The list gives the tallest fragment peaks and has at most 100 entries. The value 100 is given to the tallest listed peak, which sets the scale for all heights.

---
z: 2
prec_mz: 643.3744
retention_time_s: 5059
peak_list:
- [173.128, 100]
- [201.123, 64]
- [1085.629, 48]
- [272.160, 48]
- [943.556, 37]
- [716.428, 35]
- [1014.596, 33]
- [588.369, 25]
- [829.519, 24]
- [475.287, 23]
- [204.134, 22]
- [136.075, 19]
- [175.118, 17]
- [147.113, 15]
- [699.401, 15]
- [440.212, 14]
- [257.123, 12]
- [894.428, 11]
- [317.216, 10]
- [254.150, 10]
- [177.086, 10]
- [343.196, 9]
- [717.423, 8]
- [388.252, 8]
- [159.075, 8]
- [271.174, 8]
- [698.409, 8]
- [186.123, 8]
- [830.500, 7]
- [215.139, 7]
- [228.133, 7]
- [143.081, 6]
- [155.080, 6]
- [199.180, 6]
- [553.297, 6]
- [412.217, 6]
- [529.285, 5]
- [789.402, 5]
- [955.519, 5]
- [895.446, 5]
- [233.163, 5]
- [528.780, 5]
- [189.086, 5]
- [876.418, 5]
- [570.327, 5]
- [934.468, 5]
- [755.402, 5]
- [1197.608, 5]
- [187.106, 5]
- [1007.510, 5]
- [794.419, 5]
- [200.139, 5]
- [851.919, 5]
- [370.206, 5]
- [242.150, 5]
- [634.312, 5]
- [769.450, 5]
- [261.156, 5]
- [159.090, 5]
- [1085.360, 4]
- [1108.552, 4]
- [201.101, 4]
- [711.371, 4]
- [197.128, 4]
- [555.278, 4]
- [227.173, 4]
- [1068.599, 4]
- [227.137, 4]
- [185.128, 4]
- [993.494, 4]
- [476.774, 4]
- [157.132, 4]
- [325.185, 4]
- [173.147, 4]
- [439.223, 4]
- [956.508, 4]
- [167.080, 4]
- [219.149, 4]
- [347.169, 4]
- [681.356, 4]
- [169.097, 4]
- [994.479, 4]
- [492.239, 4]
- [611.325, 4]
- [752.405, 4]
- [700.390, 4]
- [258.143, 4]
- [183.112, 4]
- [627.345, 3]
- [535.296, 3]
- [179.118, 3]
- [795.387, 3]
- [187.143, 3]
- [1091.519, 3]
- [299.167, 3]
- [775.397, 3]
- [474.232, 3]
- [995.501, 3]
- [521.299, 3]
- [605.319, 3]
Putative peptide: SLAANLQLSALGK (confidence 0.99)
Modified residues: none
Elemental formula: C56H100N16O18
Calculated mass: 1284.7402 Da
Matched intensity: 65%
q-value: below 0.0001
Order not fixed by the main ion series: S1-L2
Matched peaks:
147.113 y1
204.134 y2
317.216 y3
388.252 y4
475.287 y5
588.369 y6
716.428 y7
829.519 y8
943.556 y9
1014.596 y10
1085.629 y11
201.123 b2
272.160 b3
343.196 b4
570.327 b6
186.123 y2-H2O
187.106 y2-NH3
699.401 y7-NH3
1068.599 y11-NH3
183.112 b2-H2O
254.150 b3-H2O
325.185 b4-H2O
440.212 b5-NH3
553.297 b6-NH3
681.356 b7-NH3
173.128 a2
143.081 int. AA
157.132 int. LA-CO
159.075 int. SA
185.128 int. LA
200.139 int. NL-CO
228.133 int. NL
242.150 int. LQ
257.123 int. AAN
370.206 int. LAAN

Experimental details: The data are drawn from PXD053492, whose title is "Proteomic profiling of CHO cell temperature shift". Derived from Cricetulus griseus. Experimental condition: strain: CHO-K1 (monoclonal antibody producing); material: cells; medium: SFM-II; treatment: temperature shift to 31 °C. Proteolytic enzyme: trypsin. The measurements used Orbitrap Eclipse as the mass spectrometer and HCD for fragmentation.